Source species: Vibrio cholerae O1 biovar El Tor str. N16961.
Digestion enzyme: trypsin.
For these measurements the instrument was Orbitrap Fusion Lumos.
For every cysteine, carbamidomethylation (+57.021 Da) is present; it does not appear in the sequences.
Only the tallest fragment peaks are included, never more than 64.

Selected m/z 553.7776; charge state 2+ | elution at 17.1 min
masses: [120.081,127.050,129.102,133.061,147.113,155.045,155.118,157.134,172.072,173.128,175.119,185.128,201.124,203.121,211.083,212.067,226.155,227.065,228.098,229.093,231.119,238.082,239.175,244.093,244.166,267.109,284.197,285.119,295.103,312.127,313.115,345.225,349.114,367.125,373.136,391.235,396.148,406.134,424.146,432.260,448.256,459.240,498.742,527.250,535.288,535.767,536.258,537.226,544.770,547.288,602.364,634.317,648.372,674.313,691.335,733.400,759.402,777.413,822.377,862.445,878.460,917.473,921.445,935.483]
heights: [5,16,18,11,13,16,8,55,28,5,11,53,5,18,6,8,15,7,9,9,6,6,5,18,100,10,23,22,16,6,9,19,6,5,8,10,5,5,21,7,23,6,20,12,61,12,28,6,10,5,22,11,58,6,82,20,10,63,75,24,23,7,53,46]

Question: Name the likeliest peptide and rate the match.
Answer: GNGTELSGFPK
Confidence: 99%

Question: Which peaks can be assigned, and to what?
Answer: 120.081 = immonium F | 129.102 = y1-H2O | 147.113 = y1 | 155.045 = b2-NH3 | 172.072 = b2 | 211.083 = b3-H2O | 212.067 = b3-NH3 | 226.155 = y2-H2O | 229.093 = b3 | 244.166 = y2 | 312.127 = b4-H2O | 313.115 = b4-NH3 | 391.235 = y3 | 448.256 = y4 | 459.240 = y9-H2O++ | 535.288 = y5 | 544.770 = prec-H2O++ | 648.372 = y6 | 759.402 = y7-H2O | 777.413 = y7 | 878.460 = y8 | 917.473 = y9-H2O | 935.483 = y9
Likely also present: AIVMGSSDGLR, 2+, precursor 553.29. Ions: 175.119 = y1 | 185.128 = b2 | 284.197 = b3 | 345.225 = y3 | 634.317 = y6 | 691.335 = y7 | 822.377 = y8 | 921.445 = y9